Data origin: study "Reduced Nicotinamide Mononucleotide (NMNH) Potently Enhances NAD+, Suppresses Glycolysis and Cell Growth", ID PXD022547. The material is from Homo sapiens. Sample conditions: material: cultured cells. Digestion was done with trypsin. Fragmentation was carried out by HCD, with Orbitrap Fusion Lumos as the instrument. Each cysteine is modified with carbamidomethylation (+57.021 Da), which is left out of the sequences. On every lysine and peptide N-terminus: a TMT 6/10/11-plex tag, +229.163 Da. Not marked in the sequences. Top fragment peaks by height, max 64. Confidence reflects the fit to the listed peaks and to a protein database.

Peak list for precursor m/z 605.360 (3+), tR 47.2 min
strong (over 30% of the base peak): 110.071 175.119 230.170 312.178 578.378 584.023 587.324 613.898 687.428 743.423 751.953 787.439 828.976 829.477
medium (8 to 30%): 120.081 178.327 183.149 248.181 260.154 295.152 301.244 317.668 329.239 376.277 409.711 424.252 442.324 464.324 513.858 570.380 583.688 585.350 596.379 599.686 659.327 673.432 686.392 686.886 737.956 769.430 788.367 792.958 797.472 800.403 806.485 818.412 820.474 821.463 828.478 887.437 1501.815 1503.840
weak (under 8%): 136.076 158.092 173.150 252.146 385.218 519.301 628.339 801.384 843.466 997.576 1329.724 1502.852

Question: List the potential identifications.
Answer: VIQKVEAFEHR (confident, 99%)

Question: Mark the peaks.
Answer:
- imm. H, 110.071
- imm. F, 120.081
- y(1)-NH3, 158.092
- y(1), 175.119
- tag ion, 230.170
- y(2)-NH3, 295.152
- a(1), 301.244
- y(2), 312.178
- b(1), 329.239
- b(2), 442.324
- b(4)++, 464.324
- b(5)++, 513.858
- b(3), 570.380
- b(6)++, 578.378
- precursor-NH3+++, 599.686
- b(7)++, 613.898
- y(5), 659.327
- y(9)++, 686.886
- b(8)++, 687.428
- y(10)++, 743.423
- b(9)++, 751.953
- y(6), 788.367
- y(7), 887.437
Probable second peptide in the scan: IEDVTPIPSDSTRR, charge 3, m/z 605.66; its peaks: y(4) 519.301, b(3) 587.324, b(4) 686.392, b(5) 787.439, y(7) 818.412, b(7) 997.576